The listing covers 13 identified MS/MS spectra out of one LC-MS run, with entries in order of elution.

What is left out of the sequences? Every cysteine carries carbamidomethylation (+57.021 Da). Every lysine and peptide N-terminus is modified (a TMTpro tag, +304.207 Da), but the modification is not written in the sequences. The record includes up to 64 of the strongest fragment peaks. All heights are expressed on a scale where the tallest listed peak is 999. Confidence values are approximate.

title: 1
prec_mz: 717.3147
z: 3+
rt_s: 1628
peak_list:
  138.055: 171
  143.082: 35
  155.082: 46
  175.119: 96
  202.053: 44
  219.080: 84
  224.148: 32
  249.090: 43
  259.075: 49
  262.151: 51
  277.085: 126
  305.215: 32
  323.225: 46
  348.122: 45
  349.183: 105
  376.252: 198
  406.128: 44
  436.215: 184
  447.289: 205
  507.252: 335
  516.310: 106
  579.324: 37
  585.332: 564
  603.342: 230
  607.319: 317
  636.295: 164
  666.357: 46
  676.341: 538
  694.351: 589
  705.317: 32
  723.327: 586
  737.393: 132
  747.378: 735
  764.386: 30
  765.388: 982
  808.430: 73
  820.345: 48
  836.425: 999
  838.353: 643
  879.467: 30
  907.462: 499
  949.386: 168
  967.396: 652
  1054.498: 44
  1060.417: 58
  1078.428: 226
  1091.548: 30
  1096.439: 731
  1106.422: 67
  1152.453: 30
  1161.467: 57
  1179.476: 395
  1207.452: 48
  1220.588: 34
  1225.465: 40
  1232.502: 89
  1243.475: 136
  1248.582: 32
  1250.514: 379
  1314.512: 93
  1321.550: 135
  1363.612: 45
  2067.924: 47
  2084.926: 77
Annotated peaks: [(175.119, "y1"), (262.151, "y2"), (349.183, "y3"), (436.215, "y4"), (507.252, "y5"), (636.295, "y6"), (723.327, "y7"), (838.353, "y8"), (967.396, "y9"), (1096.439, "y10"), (1243.475, "y11"), (1314.512, "y12"), (376.252, "b1"), (447.289, "b2"), (607.319, "b3"), (694.351, "b4"), (765.388, "b5"), (836.425, "b6"), (907.462, "b7"), (1054.498, "b8"), (705.317, "y7-H2O"), (820.345, "y8-H2O"), (949.386, "y9-H2O"), (1078.428, "y10-H2O"), (1179.476, "y11-CH4SO"), (1225.465, "y11-H2O"), (1250.514, "y12-CH4SO"), (1321.550, "y13-CH4SO"), (676.341, "b4-H2O"), (747.378, "b5-H2O"), (1248.582, "b10-CH4SO"), (1363.612, "b11-CH4SO"), (579.324, "a3"), (666.357, "a4"), (737.393, "a5"), (808.430, "a6"), (879.467, "a7"), (143.082, "int AA"), (219.080, "int AM(+15.99)"), (249.090, "int M(+15.99)E-CO"), (259.075, "int M(+15.99)E-H2O"), (277.085, "int M(+15.99)E"), (348.122, "int AM(+15.99)E"), (406.128, "int M(+15.99)EE"), (305.215, "intact tag")]
Best candidate: AACSAAAM(+15.99)EEDSEASSSR (0.99)
Theoretical neutral mass: 2148.9224 Da; Bonds covered: 17 of 17; Order taken from the database: none

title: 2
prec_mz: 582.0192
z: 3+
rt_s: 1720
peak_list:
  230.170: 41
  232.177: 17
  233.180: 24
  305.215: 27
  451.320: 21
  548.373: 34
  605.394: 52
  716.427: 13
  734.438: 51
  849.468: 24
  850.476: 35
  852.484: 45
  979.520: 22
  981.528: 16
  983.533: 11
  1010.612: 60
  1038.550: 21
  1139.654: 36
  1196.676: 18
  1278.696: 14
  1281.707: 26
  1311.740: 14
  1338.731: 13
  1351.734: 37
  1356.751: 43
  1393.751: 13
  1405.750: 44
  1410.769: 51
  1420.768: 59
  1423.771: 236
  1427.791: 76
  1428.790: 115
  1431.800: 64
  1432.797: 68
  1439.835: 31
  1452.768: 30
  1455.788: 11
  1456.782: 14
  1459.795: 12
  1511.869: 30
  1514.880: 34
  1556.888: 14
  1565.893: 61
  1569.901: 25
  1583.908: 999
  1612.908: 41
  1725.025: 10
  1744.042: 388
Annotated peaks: [(451.320, "y1"), (548.373, "y2"), (605.394, "y3"), (734.438, "y4"), (849.468, "y5"), (1010.612, "b4"), (1139.654, "b5"), (1196.676, "b6"), (716.427, "y4-H2O"), (1744.042, "precursor"), (305.215, "intact tag")]
Best candidate: GTKDEGPK (0.90)
Theoretical neutral mass: 1743.0348 Da; Bonds covered: 5 of 7; Order taken from the database: G1-K3

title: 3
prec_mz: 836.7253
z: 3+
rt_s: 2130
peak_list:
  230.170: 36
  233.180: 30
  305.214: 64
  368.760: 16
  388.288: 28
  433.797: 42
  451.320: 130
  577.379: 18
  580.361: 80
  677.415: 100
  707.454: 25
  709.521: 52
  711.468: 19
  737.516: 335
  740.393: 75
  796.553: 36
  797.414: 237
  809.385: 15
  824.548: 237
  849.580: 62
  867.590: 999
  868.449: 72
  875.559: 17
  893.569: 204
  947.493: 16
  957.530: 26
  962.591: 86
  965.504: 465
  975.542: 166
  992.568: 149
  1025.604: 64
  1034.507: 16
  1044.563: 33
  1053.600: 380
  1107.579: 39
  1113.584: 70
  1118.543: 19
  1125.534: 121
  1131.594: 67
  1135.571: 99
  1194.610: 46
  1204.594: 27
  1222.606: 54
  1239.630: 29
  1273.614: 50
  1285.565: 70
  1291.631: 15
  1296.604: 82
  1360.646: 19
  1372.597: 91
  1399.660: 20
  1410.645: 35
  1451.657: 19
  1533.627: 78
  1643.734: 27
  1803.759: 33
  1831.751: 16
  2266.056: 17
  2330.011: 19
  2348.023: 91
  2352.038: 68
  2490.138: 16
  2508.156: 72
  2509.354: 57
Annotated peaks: [(451.320, "y1"), (580.361, "y2"), (677.415, "y3"), (1034.507, "b6"), (1296.604, "b8"), (1410.645, "b9"), (1831.751, "b12"), (1803.759, "a12"), (2508.156, "precursor"), (305.214, "intact tag")]
Best candidate: EREGEEFDNTCCPEK (0.90)
Theoretical neutral mass: 2507.1554 Da; Bonds covered: 6 of 14; Order taken from the database: E1-E6, F7-D8, T10-C12

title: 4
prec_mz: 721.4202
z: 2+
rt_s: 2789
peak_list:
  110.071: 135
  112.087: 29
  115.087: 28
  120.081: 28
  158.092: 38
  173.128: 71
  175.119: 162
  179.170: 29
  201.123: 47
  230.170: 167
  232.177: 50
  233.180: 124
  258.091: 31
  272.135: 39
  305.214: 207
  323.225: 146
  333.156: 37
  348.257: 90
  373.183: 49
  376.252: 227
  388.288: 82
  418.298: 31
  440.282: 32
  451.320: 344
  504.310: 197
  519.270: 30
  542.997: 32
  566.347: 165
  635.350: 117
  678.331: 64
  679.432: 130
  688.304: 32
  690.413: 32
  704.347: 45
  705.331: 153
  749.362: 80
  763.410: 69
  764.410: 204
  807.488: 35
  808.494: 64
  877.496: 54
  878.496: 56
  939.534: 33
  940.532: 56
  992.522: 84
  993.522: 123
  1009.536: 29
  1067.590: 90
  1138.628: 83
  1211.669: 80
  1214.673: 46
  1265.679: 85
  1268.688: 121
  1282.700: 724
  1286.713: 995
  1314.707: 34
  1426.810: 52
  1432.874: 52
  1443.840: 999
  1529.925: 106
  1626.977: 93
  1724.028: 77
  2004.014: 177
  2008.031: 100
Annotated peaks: [(451.320, "y1"), (566.347, "y2"), (679.432, "y3"), (807.488, "y4"), (376.252, "b1"), (504.310, "b2"), (635.350, "b3"), (763.410, "b4"), (348.257, "a1"), (305.214, "intact tag")]
Best candidate: AQMQIDK (0.85); alternatively AQMQLDK (0.10)
Theoretical neutral mass: 1440.8256 Da; Bonds covered: 6 of 6; Order taken from the database: none

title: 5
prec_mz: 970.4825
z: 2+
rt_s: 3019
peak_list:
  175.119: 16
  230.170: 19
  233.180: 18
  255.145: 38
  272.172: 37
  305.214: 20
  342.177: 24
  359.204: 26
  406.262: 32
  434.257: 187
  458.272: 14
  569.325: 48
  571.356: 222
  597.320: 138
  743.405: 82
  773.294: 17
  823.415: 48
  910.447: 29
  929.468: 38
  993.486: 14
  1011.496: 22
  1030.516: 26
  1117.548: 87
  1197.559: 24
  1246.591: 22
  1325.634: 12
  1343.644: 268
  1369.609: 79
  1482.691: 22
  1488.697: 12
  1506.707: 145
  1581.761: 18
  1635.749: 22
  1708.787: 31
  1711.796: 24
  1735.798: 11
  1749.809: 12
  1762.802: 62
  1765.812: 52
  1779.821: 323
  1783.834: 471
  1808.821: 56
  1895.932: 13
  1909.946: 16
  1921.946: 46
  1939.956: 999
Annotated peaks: [(175.119, "y1"), (272.172, "y2"), (359.204, "y3"), (458.272, "y4"), (571.356, "y5"), (743.405, "y7"), (929.468, "y9"), (1030.516, "y10"), (1117.548, "y11"), (1246.591, "y12"), (1343.644, "y13"), (1506.707, "y14"), (434.257, "b1"), (597.320, "b2"), (823.415, "b4"), (910.447, "b5"), (1011.496, "b6"), (1197.559, "b8"), (1369.609, "b10"), (1482.691, "b11"), (1581.761, "b12"), (255.145, "y2-NH3"), (342.177, "y3-NH3"), (1325.634, "y13-H2O"), (1488.697, "y14-H2O"), (993.486, "b6-H2O"), (406.262, "a1"), (569.325, "a2"), (1939.956, "precursor"), (305.214, "intact tag")]
Best candidate: EYPESTGEGDLVSPR (0.99)
Theoretical neutral mass: 1938.9495 Da; Bonds covered: 12 of 14; Order taken from the database: G7-E8, G9-D10

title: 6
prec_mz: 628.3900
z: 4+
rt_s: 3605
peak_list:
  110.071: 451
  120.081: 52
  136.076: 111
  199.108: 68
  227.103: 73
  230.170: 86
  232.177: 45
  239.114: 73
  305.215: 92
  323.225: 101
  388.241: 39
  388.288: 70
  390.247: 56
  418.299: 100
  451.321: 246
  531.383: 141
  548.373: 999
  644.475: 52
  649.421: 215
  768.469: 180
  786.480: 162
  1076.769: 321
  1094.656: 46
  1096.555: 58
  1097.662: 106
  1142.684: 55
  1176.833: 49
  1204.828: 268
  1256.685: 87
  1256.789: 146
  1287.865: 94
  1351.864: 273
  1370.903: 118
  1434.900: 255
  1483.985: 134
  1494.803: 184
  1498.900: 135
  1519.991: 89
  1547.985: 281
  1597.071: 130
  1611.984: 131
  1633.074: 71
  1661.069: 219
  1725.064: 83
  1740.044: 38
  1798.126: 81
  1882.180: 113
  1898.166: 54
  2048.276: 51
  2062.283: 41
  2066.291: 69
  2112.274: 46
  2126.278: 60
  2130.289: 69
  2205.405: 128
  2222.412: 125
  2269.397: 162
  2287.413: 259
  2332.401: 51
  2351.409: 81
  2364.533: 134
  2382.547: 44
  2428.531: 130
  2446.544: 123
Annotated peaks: [(451.321, "y1"), (548.373, "y2"), (649.421, "y3"), (786.480, "y4"), (418.299, "b1"), (531.383, "b2"), (1076.769, "b4"), (1204.828, "b5"), (1351.864, "b6"), (1498.900, "b7"), (1611.984, "b8"), (1725.064, "b9"), (768.469, "y4-H2O"), (1287.865, "b6-CH4SO"), (1434.900, "b7-CH4SO"), (1547.985, "b8-CH4SO"), (1661.069, "b9-CH4SO"), (1798.126, "b10-CH4SO"), (1176.833, "a5"), (199.108, "int TP"), (239.114, "int HT"), (110.071, "imm. H"), (305.215, "intact tag")]
Best candidate: LIIKQM(+15.99)M(+15.99)LIHTPK (0.99)
Theoretical neutral mass: 2509.5310 Da; Bonds covered: 11 of 12; Order taken from the database: I3-K4

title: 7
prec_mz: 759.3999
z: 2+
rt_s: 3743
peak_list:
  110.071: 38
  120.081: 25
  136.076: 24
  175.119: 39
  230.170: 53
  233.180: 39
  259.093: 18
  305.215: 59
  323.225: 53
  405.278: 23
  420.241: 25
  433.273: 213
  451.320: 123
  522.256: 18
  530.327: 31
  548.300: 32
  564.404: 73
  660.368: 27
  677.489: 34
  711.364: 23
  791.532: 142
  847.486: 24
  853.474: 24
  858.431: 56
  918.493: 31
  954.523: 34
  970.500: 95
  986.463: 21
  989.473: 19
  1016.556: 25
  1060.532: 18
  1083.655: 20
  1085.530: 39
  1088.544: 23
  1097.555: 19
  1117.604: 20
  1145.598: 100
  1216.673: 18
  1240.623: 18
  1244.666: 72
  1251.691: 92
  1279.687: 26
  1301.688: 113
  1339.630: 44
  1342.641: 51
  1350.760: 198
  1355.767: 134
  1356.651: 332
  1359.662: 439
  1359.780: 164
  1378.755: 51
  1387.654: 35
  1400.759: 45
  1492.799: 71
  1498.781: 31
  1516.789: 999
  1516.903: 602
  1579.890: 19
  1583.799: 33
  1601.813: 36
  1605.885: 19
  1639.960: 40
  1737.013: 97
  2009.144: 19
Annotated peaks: [(175.119, "y1"), (660.368, "y6"), (970.500, "y8"), (1085.530, "y9"), (433.273, "b1"), (548.300, "b2"), (711.364, "b3"), (858.431, "b4"), (405.278, "a1"), (120.081, "imm. F"), (136.076, "imm. Y"), (305.215, "intact tag")]
Best candidate: QDYFPTLSSR (0.90)
Theoretical neutral mass: 1516.7846 Da; Bonds covered: 5 of 9; Order taken from the database: P5-S9

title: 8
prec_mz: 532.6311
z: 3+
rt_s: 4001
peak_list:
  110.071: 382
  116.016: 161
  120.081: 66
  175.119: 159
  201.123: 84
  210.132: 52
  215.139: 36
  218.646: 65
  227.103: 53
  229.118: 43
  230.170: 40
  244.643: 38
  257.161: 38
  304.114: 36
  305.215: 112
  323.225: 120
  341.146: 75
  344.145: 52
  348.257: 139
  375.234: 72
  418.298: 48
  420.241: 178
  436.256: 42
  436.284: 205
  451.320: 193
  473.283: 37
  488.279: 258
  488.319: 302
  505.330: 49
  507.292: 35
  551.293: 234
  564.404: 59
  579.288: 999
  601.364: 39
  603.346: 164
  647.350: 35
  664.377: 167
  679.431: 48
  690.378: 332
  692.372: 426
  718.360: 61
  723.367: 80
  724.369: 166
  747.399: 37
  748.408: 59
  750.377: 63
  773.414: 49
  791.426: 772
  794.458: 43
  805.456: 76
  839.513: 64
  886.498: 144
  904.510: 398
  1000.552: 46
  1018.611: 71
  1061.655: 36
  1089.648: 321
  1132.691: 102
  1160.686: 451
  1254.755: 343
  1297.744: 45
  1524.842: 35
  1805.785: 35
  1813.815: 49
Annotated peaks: [(175.119, "y1"), (375.234, "y3"), (488.319, "y4"), (603.346, "y5"), (690.378, "y6"), (791.426, "y7"), (904.510, "y8"), (579.288, "b2"), (692.372, "b3"), (805.456, "b4"), (257.161, "y2-NH3"), (773.414, "y7-H2O"), (886.498, "y8-H2O"), (551.293, "a2"), (664.377, "a3"), (201.123, "int TV"), (215.139, "int LT"), (229.118, "int DL"), (304.114, "int TSD"), (305.215, "intact tag")]
Best candidate: NCLLTSDLTVR (0.99)
Theoretical neutral mass: 1594.8673 Da; Bonds covered: 8 of 10; Order taken from the database: N1-C2, T9-V10

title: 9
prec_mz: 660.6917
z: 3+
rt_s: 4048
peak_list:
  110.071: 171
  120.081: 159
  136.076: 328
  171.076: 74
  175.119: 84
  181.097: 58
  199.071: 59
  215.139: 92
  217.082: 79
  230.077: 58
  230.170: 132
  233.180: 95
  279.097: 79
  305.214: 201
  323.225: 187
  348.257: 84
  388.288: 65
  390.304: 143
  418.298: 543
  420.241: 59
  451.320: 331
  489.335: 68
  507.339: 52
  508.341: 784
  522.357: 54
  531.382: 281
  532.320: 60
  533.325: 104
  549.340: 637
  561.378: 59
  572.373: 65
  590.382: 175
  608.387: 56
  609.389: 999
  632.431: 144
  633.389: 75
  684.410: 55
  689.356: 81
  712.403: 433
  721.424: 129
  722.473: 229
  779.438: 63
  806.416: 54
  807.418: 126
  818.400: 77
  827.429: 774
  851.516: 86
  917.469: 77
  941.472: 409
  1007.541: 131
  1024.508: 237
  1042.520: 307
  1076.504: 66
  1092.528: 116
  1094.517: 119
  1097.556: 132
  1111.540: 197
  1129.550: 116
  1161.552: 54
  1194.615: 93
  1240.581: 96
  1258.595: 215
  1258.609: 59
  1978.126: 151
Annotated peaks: [(451.320, "y1"), (508.341, "y2"), (609.389, "y3"), (722.473, "y4"), (851.516, "y5"), (418.298, "b1"), (549.340, "b2"), (712.403, "b3"), (827.429, "b4"), (941.472, "b5"), (1042.520, "b6"), (1129.550, "b7"), (1258.595, "b8"), (1024.508, "b6-H2O"), (1111.540, "b7-H2O"), (1240.581, "b8-H2O"), (390.304, "a1"), (684.410, "a3"), (199.071, "int SE-H2O"), (215.139, "int IT"), (217.082, "int SE"), (230.077, "int DN"), (279.097, "int YD"), (136.076, "imm. Y"), (305.214, "intact tag")]
Best candidate: LMYDNTSEITGK (0.99)
Theoretical neutral mass: 1979.0531 Da; Bonds covered: 11 of 11; Order taken from the database: none

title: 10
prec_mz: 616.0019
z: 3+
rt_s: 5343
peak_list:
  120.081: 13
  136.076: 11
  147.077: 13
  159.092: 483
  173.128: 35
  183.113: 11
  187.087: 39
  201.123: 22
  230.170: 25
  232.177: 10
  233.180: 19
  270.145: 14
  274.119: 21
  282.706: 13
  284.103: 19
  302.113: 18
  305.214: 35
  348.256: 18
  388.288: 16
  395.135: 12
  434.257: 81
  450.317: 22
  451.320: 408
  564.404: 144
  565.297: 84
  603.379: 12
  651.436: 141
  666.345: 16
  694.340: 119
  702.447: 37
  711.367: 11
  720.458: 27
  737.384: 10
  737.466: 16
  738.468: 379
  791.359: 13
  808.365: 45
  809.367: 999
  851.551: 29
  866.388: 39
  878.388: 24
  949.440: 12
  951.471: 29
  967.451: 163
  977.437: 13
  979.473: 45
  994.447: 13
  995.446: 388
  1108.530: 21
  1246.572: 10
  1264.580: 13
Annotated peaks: [(451.320, "y1"), (564.404, "y2"), (282.706, "y2++"), (651.436, "y3"), (738.468, "y4"), (851.551, "y5"), (434.257, "b1"), (565.297, "b2"), (694.340, "b3"), (809.367, "b4"), (995.446, "b5"), (1108.530, "b6"), (720.458, "y4-H2O"), (791.359, "b4-H2O"), (977.437, "b5-H2O"), (1264.580, "b8-H2O"), (666.345, "a3"), (967.451, "a5"), (173.128, "int IS-CO"), (183.113, "int IS-H2O"), (201.123, "int IS"), (274.119, "int DW-CO"), (302.113, "int DW"), (159.092, "imm. W"), (305.214, "intact tag")]
Best candidate: EMEDWISSLK (0.99)
Theoretical neutral mass: 1844.9839 Da; Bonds covered: 9 of 9; Order taken from the database: none

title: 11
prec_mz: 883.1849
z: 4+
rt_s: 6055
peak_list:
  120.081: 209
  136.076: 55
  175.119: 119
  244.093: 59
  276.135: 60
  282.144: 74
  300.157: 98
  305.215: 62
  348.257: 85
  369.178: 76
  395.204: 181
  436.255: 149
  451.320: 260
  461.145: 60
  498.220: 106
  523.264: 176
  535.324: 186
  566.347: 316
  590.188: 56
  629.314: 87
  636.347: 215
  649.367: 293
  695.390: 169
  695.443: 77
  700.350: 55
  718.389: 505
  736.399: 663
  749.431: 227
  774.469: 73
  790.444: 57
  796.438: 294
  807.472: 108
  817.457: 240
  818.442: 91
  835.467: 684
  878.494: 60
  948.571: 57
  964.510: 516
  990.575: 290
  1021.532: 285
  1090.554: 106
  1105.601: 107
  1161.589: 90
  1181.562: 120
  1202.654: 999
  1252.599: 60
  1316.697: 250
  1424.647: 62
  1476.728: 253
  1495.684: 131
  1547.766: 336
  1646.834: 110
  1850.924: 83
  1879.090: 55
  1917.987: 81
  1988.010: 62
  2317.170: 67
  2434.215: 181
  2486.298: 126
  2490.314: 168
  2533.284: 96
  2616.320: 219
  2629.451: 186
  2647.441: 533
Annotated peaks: [(175.119, "y1"), (395.204, "y3"), (523.264, "y4"), (636.347, "y5"), (749.431, "y6"), (990.575, "y8"), (1105.601, "y9"), (1202.654, "y10"), (1316.697, "y11"), (1476.728, "y12"), (1547.766, "y13"), (1646.834, "y14"), (1850.924, "y16"), (436.255, "b1"), (535.324, "b2"), (649.367, "b3"), (736.399, "b4"), (835.467, "b5"), (964.510, "b6"), (1021.532, "b7"), (1181.562, "b8"), (1252.599, "b9"), (1424.647, "b11"), (1495.684, "b12"), (718.389, "b4-H2O"), (817.457, "b5-H2O"), (818.442, "b5-NH3"), (807.472, "a5"), (244.093, "int AGD"), (276.135, "int AGF"), (300.157, "int DAL"), (120.081, "imm. F"), (136.076, "imm. Y"), (305.215, "intact tag")]
Best candidate: MVNSVEGCAGDALAGFVACNPDLQLLQGYR (0.99)
Theoretical neutral mass: 3528.7124 Da; Bonds covered: 24 of 29; Order taken from the database: G10-D11, L13-A14, G15-F16, L23-Q24, G28-Y29

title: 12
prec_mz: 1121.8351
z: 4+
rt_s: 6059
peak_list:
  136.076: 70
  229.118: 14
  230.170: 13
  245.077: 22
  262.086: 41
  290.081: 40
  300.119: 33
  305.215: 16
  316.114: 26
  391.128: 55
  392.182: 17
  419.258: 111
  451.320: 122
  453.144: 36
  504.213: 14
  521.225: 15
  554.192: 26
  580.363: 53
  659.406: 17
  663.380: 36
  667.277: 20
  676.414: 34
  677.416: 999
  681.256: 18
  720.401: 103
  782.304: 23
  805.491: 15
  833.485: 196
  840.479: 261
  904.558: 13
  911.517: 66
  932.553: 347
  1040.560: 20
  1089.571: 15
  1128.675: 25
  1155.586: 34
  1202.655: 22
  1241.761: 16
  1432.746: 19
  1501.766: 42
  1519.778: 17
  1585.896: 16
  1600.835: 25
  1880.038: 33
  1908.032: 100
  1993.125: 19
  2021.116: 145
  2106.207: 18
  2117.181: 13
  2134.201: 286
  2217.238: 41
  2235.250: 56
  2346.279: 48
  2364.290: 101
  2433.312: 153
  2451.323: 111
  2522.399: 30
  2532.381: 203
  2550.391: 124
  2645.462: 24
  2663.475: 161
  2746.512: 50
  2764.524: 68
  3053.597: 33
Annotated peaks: [(451.320, "y1"), (580.363, "y2"), (677.416, "y3"), (840.479, "y4"), (911.517, "y5"), (1040.560, "y6"), (1155.586, "y7"), (419.258, "b1"), (663.380, "b3"), (720.401, "b4"), (833.485, "b5"), (932.553, "b6"), (1128.675, "b8"), (1241.761, "b9"), (1585.896, "b12"), (1908.032, "b15"), (2021.116, "b16"), (2134.201, "b17"), (2235.250, "b18"), (2364.290, "b19"), (2451.323, "b20"), (2550.391, "b21"), (2663.475, "b22"), (2764.524, "b23"), (3053.597, "b25"), (659.406, "y3-H2O"), (2117.181, "b17-NH3"), (2217.238, "b18-H2O"), (2346.279, "b19-H2O"), (2433.312, "b20-H2O"), (2532.381, "b21-H2O"), (2645.462, "b22-H2O"), (2746.512, "b23-H2O"), (805.491, "a5"), (904.558, "a6"), (1880.038, "a15"), (1993.125, "a16"), (2106.207, "a17"), (2522.399, "a21"), (229.118, "int LD"), (245.077, "int DE"), (262.086, "int TC"), (290.081, "int CE"), (316.114, "int DEA"), (391.128, "int TCE"), (392.182, "int YLD"), (453.144, "int CEY"), (504.213, "int ITCE"), (521.225, "int EYLD"), (554.192, "int TCEY"), (136.076, "imm. Y"), (305.215, "intact tag")]
Best candidate: NPFGLVPVLENTQGHLITESVITCEYLDEAYPEK (0.99)
Theoretical neutral mass: 4483.3118 Da; Bonds covered: 25 of 33; Order taken from the database: P2-F3, P7-V8, E10-T12, Q13-H15, C24-E25, Y26-L27

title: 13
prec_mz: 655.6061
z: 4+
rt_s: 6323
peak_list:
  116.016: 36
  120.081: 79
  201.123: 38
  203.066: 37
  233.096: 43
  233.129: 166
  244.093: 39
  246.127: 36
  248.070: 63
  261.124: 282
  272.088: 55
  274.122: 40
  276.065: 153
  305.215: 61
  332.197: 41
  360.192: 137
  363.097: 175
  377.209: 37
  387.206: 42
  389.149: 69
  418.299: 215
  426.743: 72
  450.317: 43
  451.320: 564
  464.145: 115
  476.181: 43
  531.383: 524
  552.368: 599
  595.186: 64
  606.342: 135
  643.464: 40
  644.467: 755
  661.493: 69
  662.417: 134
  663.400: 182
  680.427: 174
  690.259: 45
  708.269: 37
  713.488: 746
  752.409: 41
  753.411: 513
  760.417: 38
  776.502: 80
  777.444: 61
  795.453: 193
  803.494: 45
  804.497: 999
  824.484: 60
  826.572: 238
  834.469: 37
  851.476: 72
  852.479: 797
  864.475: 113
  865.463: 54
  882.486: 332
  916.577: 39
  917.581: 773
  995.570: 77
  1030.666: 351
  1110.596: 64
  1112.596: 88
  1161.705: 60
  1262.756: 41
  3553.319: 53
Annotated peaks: [(451.320, "y1"), (552.368, "y2"), (680.427, "y3"), (795.453, "y4"), (882.486, "y5"), (995.570, "y6"), (1110.596, "y7"), (418.299, "b1"), (531.383, "b2"), (644.467, "b3"), (804.497, "b4"), (917.581, "b5"), (1030.666, "b6"), (1161.705, "b7"), (1262.756, "b8"), (662.417, "y3-H2O"), (663.400, "y3-NH3"), (777.444, "y4-H2O"), (864.475, "y5-H2O"), (865.463, "y5-NH3"), (776.502, "a4"), (201.123, "int LS"), (203.066, "int SD"), (233.096, "int MT"), (244.093, "int DQ"), (246.127, "int LC-CO"), (248.070, "int SC"), (274.122, "int LC"), (276.065, "int CD"), (363.097, "int SCD"), (387.206, "int LLC"), (389.149, "int CDL"), (464.145, "int TSCD"), (476.181, "int SCDL"), (305.215, "intact tag")]
Best candidate: LLLCLLMTSCDLSDQTK (0.99)
Theoretical neutral mass: 2618.3979 Da; Bonds covered: 15 of 16; Order taken from the database: S9-C10

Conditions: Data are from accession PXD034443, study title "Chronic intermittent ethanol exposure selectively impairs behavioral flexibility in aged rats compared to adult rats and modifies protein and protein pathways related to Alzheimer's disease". The material is from Rattus norvegicus. Sample details: material: hippocampus; time: aged (70 weeks old at start); tmt mix: ethanol gavage and water gavage rats; fraction: 4. The enzyme used for digestion was trypsin. The experiment used Q Exactive HF as its mass spectrometer.